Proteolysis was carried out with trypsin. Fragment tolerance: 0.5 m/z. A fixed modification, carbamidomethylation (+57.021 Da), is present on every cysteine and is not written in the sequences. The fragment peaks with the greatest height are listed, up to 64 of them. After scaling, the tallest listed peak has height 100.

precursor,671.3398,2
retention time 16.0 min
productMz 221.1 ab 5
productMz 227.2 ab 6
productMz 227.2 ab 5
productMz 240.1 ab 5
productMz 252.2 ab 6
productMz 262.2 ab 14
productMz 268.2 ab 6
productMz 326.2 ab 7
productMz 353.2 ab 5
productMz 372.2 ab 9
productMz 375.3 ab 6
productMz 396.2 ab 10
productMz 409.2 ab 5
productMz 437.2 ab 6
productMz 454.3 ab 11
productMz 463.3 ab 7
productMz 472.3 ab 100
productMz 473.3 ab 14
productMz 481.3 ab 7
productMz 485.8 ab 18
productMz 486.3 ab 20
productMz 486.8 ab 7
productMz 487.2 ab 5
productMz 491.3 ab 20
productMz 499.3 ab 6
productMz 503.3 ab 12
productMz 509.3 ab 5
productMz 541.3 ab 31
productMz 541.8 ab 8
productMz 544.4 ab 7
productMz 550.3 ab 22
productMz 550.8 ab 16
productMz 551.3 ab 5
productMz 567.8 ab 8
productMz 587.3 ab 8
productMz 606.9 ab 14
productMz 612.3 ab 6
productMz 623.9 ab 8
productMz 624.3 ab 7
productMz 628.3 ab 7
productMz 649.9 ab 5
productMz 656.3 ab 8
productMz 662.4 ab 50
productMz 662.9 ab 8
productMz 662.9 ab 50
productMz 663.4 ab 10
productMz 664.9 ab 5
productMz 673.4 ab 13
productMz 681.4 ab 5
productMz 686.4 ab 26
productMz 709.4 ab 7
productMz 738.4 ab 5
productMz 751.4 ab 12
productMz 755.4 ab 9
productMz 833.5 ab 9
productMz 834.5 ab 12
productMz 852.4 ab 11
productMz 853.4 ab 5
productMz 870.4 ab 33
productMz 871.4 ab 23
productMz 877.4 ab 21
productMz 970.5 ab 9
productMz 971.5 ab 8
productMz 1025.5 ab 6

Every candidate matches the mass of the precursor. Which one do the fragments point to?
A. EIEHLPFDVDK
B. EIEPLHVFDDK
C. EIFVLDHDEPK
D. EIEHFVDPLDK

D, i.e. EIEHFVDPLDK. Match counts for b and y ions: 9 for A, 7 for B, 3 for C and 15 for D.

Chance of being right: 99%
Peak annotations:
- y(2), 262.2
- b(3), 372.2
- y(3), 375.3
- y(4)-H2O, 454.3
- y(4), 472.3
- y(4) isotope, 473.3
- a(4), 481.3
- y(8) 2+, 485.8
- b(4)-H2O, 491.3
- b(4), 509.3
- y(9) 2+, 550.3
- y(5), 587.3
- y(10) 2+, 606.9
- a(5), 628.3
- b(5), 656.3
- precursor-H2O 2+, 662.4
- y(6), 686.4
- b(6), 755.4
- y(7), 833.5
- b(7)-H2O, 852.4
- b(7)-H2O isotope, 853.4
- b(7), 870.4
- b(7) isotope, 871.4
- y(8), 970.5